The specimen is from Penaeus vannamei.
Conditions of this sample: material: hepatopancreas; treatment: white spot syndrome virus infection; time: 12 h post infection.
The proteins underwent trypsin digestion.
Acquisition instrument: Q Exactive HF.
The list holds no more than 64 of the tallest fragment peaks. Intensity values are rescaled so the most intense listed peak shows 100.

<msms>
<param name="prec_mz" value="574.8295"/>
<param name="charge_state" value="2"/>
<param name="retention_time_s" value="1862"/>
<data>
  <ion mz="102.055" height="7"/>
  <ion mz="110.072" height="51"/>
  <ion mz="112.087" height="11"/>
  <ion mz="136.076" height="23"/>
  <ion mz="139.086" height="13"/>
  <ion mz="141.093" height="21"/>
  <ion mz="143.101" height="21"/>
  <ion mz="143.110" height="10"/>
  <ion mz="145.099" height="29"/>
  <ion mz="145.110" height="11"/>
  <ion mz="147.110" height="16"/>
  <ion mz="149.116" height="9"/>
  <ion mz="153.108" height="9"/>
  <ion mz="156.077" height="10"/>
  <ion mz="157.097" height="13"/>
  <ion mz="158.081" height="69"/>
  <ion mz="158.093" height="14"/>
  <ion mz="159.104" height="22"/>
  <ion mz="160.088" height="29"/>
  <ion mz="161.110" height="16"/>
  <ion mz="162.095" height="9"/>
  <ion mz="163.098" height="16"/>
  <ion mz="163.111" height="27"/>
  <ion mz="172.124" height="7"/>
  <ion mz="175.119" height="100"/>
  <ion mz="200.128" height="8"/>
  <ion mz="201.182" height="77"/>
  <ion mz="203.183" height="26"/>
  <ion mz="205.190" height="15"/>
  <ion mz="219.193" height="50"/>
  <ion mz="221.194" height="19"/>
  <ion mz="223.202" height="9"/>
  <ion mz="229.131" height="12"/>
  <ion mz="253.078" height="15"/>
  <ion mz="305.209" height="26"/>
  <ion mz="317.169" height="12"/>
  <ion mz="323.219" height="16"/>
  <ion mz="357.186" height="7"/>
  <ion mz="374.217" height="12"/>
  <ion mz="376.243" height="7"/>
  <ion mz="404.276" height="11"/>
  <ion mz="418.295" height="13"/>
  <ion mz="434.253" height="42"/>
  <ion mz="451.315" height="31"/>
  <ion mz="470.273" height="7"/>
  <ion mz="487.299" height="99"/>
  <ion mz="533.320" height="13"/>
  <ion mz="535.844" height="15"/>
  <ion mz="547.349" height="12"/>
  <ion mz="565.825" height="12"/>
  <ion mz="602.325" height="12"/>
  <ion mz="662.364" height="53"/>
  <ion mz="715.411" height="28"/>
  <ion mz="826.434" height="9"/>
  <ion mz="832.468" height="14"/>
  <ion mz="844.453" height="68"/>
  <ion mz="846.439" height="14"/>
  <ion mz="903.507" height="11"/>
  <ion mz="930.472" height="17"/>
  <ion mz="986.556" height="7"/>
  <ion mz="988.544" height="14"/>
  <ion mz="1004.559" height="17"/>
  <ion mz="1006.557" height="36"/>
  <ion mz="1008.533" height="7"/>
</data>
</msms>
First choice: [iTRAQ8plex]-ELDIGAAR (almost certain)
PTMs: an iTRAQ 8-plex tag on the N-terminus
Intensity explained: 32%
Protein match: Smoothelin domain-containing protein (C7M84_000069, A0A3R7PSG3)
Ions assigned: 175.12 (y1) | 374.22 (y4) | 487.30 (y5) | 602.33 (y6) | 715.41 (y7) | 434.25 (b1) | 547.35 (b2) | 662.36 (b3) | 832.47 (b5) | 903.51 (b6) | 158.09 (y1-NH3) | 229.13 (y2-NH3) | 357.19 (y4-NH3) | 470.27 (y5-NH3) | 565.83 (p-H2O²⁺) | 102.06 (imm E) | 112.09 (imm R-NH3)